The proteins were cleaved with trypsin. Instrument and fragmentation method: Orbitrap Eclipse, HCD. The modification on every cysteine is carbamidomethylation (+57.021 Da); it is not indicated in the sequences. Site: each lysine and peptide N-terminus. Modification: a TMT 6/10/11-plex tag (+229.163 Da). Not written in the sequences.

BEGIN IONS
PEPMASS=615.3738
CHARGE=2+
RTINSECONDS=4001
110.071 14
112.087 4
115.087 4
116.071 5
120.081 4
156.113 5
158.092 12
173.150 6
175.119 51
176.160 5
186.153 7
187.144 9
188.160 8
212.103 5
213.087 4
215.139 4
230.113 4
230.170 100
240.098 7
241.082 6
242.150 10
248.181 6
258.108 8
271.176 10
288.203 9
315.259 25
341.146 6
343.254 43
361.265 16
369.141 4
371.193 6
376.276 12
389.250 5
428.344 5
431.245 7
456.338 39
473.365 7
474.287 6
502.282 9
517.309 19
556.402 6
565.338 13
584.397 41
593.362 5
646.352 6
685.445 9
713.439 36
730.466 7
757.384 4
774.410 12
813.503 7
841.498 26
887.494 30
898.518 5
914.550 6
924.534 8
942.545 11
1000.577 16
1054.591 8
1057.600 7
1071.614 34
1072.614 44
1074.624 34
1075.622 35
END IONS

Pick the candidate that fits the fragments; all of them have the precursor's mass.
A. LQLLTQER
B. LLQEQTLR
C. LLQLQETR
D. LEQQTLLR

B. b and y ions matched to peaks: 5 for A, 13 for B, 7 for C and 5 for D.

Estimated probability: 99%
Identified fragments: 230.170 [tag ion]; 175.119 [y1]; 343.254 [b1]; 584.397 [b3]; 456.338 [b2]; 713.439 [b4]; 887.494 [y7]; 841.498 [b5]; 315.259 [a1]; 517.309 [y4]; 158.092 [y1-NH3]; 774.410 [y6]; 942.545 [b6]; 271.176 [y2-NH3]; 242.150 [internal LQ]; 288.203 [y2]; 685.445 [a4]; 187.144 [internal TL-CO]; 258.108 [internal QE]; 924.534 [b6-H2O]; 240.098 [internal QE-H2O]; 813.503 [a5]; 914.550 [a6]; 556.402 [a3]; 371.193 [internal LQE]; 646.352 [y5]; 212.103 [internal QT-H2O]; 428.344 [a2]; 389.250 [y3]; 215.139 [internal TL]; 230.113 [internal QT]; 112.087 [R-NH3 immonium]; 757.384 [y6-NH3]